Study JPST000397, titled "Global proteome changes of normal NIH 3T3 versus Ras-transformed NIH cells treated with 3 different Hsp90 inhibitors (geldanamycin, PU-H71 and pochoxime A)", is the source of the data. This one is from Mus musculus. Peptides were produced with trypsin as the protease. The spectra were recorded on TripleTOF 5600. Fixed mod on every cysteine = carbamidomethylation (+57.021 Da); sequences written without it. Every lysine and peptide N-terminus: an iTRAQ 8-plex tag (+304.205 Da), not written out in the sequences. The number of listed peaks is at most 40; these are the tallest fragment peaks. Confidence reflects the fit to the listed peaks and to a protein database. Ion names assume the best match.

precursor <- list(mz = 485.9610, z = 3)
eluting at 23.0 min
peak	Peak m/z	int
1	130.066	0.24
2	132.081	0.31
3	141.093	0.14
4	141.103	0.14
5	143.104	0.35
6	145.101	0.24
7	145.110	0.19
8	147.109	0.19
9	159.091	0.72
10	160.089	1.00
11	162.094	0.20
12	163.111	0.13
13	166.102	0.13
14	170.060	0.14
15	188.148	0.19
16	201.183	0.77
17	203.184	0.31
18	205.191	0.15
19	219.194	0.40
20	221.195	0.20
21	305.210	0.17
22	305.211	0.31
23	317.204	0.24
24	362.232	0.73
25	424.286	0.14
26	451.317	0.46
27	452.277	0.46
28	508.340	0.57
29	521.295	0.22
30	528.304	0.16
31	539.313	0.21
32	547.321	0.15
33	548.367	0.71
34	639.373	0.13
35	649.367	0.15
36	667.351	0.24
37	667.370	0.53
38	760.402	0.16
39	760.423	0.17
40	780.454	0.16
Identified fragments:
451.317: y1 +K
548.367: y2 +P
452.277: b1 +F
539.313: b2 +S
667.370: b3 +Q
780.454: b4 +I
424.286: a1
639.373: a3
305.211: intact tag
Proposed peptide: FSQIQPK [near certain]
PTMs: only the fixed ones
Chemical formula: C53[13C]14H110N16[15N]2O17
Theoretical neutral mass: 1454.8707 Da
Precursor mass error: -6.5 ppm
Matched intensity: 26%
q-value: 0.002
Organism: Mus musculus
Precursor neutral mass: 1454.861 Da